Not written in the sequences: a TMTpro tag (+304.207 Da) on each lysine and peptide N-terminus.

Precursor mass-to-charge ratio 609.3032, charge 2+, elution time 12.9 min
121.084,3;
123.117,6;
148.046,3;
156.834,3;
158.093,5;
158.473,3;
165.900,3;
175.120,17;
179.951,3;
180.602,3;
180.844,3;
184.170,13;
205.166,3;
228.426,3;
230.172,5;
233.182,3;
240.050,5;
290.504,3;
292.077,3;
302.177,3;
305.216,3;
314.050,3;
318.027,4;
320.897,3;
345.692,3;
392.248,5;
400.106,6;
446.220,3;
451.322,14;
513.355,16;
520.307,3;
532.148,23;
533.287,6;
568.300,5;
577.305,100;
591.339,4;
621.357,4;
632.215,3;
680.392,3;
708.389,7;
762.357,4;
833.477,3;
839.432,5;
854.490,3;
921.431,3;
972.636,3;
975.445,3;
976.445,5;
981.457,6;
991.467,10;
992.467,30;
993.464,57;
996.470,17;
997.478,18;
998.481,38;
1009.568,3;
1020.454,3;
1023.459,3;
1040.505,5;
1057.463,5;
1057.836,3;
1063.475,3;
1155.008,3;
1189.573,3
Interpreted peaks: 175.120 (y1 +R) | 392.248 (b1 +S) | 520.307 (b2 +Q) | 621.357 (b3 +T) | 708.389 (b4 +S) | 839.432 (b5 +M) | 158.093 (y1-NH3) | 446.220 (y4-CH4SO) | 762.357 (y7-CH4SO) | 680.392 (a4) | 577.305 (prec-CH4SO++) | 305.216 (tag ion)
Matches:
- SQTSMGM[+15.9949]R (likely)
- SQTSM[+15.9949]GMR (unlikely)
Localization is not certain.
Species: Mus musculus
Measured neutral mass: 1216.592 Da

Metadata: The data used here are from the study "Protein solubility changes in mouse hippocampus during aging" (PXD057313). Species: Mus musculus. Conditions of this sample: run type: fraction series; material: hippocampus; fraction: 34. Proteins were subjected to digestion with trypsin. Fragmentation: HCD; instrument: Orbitrap Exploris 480.